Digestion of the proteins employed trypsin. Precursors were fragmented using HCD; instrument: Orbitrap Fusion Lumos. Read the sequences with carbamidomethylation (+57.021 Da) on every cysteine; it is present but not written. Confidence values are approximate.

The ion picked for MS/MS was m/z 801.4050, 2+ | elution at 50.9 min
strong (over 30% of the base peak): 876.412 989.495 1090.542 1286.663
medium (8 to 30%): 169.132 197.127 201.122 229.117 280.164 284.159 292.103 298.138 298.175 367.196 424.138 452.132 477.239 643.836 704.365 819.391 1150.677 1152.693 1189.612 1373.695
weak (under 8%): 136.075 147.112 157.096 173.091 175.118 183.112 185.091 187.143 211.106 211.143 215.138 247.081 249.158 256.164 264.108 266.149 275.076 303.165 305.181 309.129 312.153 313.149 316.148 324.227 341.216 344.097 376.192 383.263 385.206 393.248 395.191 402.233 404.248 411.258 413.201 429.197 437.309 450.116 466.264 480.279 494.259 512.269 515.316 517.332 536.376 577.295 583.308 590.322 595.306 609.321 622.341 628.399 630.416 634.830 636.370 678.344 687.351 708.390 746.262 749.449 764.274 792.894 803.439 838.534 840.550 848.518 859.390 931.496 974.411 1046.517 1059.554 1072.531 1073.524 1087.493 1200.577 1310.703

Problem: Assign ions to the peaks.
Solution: 175.118 (y1 +R); 376.192 (y3 +SN); 477.239 (y4 +T); 590.322 (y5 +L); 704.365 (y6 +N); 819.391 (y7 +D); 876.412 (y8 +G); 989.495 (y9 +L); 1090.542 (y10 +T); 1189.612 (y11 +V); 595.306 (y11^2); 1286.663 (y12 +P); 643.836 (y12^2); 1373.695 (y13 +S); 687.351 (y13^2); 229.117 (b2 +EV); 316.148 (b3 +S); 413.201 (b4 +P); 512.269 (b5 +V); 859.390 (y8-17); 1072.531 (y10-18); 1073.524 (y10-17); 634.830 (y12-18^2); 678.344 (y13-18^2); 211.106 (b2-18); 298.138 (b3-18); 395.191 (b4-18); 494.259 (b5-18); 708.390 (b7-18); 201.122 (a2); 385.206 (a4); 792.894 (prec-17^2); 157.096 (SP-28 internal); 169.132 (PV-28 internal); 185.091 (SP internal); 187.143 (TL-28 internal); 197.127 (PV internal); 215.138 (TL internal); 266.149 (VSP-18 internal); 280.164 (PVT-18 internal); 284.159 (VSP internal); 298.175 (PVT internal); 411.258 (PVTL internal); 583.308 (PVTLGD internal)

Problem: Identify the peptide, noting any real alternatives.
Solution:
#1 EVSPVTLGDNLTSNR, probability 0.99

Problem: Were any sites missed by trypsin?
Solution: No site was missed.